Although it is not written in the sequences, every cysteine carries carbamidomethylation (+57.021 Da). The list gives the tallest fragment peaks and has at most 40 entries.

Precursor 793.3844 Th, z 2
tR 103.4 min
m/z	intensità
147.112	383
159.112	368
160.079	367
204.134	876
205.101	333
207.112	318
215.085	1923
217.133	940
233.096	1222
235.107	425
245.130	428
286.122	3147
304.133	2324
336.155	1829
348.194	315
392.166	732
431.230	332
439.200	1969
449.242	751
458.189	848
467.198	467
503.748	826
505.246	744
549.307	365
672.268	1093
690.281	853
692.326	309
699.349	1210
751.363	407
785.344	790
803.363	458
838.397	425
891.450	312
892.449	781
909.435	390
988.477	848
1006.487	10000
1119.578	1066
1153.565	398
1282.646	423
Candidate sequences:
* MTAYLPASSDMTIGK - 99%
Modifications: none
Formula: C68H112N16O23S2
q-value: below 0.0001
Source protein: Adventurous gliding motility protein U (B9G79_11430, A0A1Z3N9J3)
Species: Bdellovibrio bacteriovorus
Neutral mass: 1584.754 Da
Order taken from the database: M1-T2, S9-D10, M11-I13
Assignments:
y_1	147.112
y_2	204.134
y_5	549.307
y_7	751.363
y_8	838.397
y_9	909.435
y_10	1006.487
y_10++	503.748
y_11	1119.578
y_12	1282.646
b_2	233.096
b_3	304.133
b_4	467.198
y_10-H2O	988.477
b_2-H2O	215.085
b_3-H2O	286.122
a_2	205.101
a_4	439.200
internal AY-CO	207.112
internal AY	235.107
internal TAY	336.155
internal AYL	348.194
internal TAYL	449.242
internal PASSD	458.189

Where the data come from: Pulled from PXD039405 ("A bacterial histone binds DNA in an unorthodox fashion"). Sample details: organism: Bdellovibrio bacteriovorus; material: cells; extract: whole cell extract; method: Q Exactive, HCD, 120 min gradient. Digestion protease: trypsin. The method of fragmentation was HCD.